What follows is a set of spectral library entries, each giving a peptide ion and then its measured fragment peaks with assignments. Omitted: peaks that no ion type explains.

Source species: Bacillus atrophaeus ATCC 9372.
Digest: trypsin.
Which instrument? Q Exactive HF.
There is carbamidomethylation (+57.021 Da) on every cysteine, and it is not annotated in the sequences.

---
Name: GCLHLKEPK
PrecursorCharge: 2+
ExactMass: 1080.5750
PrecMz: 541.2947
moz: [84.081,86.097,110.071,129.102,147.112,218.059,226.155,244.166,355.197,581.282,614.384,751.443,820.408,838.415]
h: [16,14,36,36,15,41,27,100,20,26,15,29,19,26]
assignment: ["imm(K-NH3)","imm(L/I)","imm(H)","y1-H2O","y1","b2","y2-H2O","y2","b6 2+","b5","y5","y6","b7-H2O","b7"]
Chance of being right: 0.99

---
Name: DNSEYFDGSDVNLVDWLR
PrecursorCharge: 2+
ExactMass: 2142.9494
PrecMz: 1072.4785
moz: [175.119,199.071,202.082,212.066,217.080,230.077,288.202,293.112,299.098,317.108,362.133,380.144,426.166,428.140,429.126,446.151,474.281,589.308,591.209,592.188,609.211,688.376,738.272,739.259,801.460,915.504,1014.571,1129.600,1216.632,1256.621,1273.652,1370.662,1371.654,1388.677,1518.720,1535.747,1698.811]
h: [31,9,9,6,14,41,17,6,36,21,7,18,10,44,19,32,71,72,14,16,13,38,6,7,22,54,39,50,24,6,99,8,10,100,10,92,44]
assignment: ["y1","int(SE-H2O)","a2","b2-H2O","int(SE)","b2","y2","int(EY)","b3-H2O","b3","int(SEY-H2O)","int(SEY)","int(YFD)","b4-H2O","b4-NH3","b4","y3","y4","b5-H2O","b5-NH3","b5","y5","b6-H2O","b6-NH3","y6","y7","y8","y9","y10","y11-NH3","y11","y12-H2O","y12-NH3","y12","y13-NH3","y13","y14"]
Chance of being right: 0.99

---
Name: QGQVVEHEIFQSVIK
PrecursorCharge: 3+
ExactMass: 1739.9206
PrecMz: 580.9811
moz: [120.080,129.102,130.087,147.113,168.076,169.061,186.087,249.096,260.196,267.108,276.132,297.119,366.176,380.689,395.204,445.210,446.295,494.270,495.216,501.752,550.806,557.325,574.356,574.977,606.320,615.327,623.310,639.312,664.863,682.832,714.398,721.423,760.370,769.917,806.930,834.508,890.400,963.546,1002.502,1003.476,1100.596]
h: [17,20,18,34,9,16,25,12,27,26,7,100,12,34,8,32,17,11,6,14,44,6,8,38,14,13,28,11,34,8,19,45,7,6,8,38,8,32,6,7,9]
assignment: ["imm(F)","y1-H2O","y1-NH3","y1","b2-H2O","b2-NH3","b2","int(EH-H2O)","y2","int(EH)","int(FQ)","b3-NH3","int(VEH)","b7-H2O 2+","b4-H2O","b8-H2O 2+","y4","b5-H2O","int(VEHE)","b9-H2O 2+","y9 2+","y5-NH3","y5","precursor-H2O 3+","y10-H2O 2+","y10 2+","b6-H2O","b11-H2O 2+","y11 2+","b12-H2O 2+","y12 2+","y6","b7-H2O","y13-NH3 2+","y14 2+","y7","b8-NH3","y8","b9-H2O","b9-NH3","y9"]
Chance of being right: 0.99